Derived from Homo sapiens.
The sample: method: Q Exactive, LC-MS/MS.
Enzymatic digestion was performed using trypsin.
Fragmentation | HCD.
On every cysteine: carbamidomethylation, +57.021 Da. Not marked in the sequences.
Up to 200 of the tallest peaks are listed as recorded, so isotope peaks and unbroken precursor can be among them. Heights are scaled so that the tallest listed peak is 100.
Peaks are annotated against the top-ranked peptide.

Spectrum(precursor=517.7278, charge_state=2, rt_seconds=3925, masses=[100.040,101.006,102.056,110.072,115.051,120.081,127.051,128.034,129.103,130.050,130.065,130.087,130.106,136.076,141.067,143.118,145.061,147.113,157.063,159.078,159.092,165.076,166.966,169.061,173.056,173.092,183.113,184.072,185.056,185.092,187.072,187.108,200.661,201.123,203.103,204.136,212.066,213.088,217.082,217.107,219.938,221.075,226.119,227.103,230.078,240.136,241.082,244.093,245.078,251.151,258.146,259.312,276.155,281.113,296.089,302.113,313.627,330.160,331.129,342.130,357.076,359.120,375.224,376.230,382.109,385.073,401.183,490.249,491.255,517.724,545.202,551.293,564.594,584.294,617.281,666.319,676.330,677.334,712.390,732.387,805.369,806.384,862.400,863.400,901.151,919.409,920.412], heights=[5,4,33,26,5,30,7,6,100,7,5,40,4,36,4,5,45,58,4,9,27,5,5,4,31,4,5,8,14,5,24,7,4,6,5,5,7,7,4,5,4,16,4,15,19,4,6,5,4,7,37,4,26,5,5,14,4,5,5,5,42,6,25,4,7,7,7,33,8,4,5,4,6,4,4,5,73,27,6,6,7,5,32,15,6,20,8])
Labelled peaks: y(1)-H2O 129.103; y(5) 676.330; y(1) 147.113; a(2) 145.061; y(1)-NH3 130.087; y(2)-H2O 258.146; Imm-E 102.056; y(4) 490.249; y(7) 862.400; b(2) 173.056; y(5) 13C 677.334; Imm-W 159.092; y(2) 276.155; y(3) 375.224; int. GE 187.072; y(8) 919.409; b(3) 230.078; y(7) 13C 863.400; int. WD 302.113; int. GE-CO 159.078; y(8) 13C 920.412; y(4) 13C 491.255; int. WDV 401.183; b(3)-H2O 212.066; y(6) 805.369; b(4) 359.120; int. GGE 244.093; b(5) 545.202; int. GG 115.051; y(5)-NH3^2+ 330.160; prec^2+ 517.724; y(3) 13C 376.230; int. GE-H2O 169.061
Call: N(+0.98)GGEWDVEK
Probability: 99%
Modifications: deamidation on N1
Chemical formula: C44H63N11O18
Monoisotopic mass: 1033.4353 Da
Share of listed intensity explained: 64%
Bond coverage: 8 of 8
Taxon: Homo sapiens
Measured neutral mass: 1033.441 Da
Residues the ladder does not order: none